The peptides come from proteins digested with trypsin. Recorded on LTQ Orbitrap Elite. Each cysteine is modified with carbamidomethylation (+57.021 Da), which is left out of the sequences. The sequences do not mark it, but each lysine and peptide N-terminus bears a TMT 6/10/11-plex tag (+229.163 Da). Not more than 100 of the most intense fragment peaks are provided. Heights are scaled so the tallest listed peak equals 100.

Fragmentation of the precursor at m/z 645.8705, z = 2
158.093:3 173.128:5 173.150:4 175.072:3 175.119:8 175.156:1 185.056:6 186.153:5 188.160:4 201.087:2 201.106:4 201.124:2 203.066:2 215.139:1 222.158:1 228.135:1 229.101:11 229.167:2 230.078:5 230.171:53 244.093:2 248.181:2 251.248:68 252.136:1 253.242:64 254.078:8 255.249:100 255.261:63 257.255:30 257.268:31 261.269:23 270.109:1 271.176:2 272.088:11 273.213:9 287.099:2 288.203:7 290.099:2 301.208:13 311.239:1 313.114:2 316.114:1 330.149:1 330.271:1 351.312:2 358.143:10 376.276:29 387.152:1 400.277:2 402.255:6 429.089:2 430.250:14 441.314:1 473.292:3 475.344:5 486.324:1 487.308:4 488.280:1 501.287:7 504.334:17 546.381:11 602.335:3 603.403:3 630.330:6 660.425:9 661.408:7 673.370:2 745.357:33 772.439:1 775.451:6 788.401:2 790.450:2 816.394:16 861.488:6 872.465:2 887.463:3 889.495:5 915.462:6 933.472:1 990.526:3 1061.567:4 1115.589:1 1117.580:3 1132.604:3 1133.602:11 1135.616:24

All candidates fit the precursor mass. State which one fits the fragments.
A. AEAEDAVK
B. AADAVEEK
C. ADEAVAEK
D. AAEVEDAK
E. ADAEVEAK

Answer: A (AEAEDAVK).

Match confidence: confident
Annotated peaks: 376.276 y(1) | 475.344 y(2) | 546.381 y(3) | 661.408 y(4) | 790.450 y(5) | 861.488 y(6) | 990.526 y(7) | 301.208 b(1) | 430.250 b(2) | 501.287 b(3) | 630.330 b(4) | 745.357 b(5) | 816.394 b(6) | 915.462 b(7) | 772.439 y(5)-H2O | 273.213 a(1) | 402.255 a(2) | 473.292 a(3) | 602.335 a(4) | 788.401 a(6) | 887.463 a(7) | 316.114 int(AED) | 387.152 int(AEDA) | 230.171 whole tag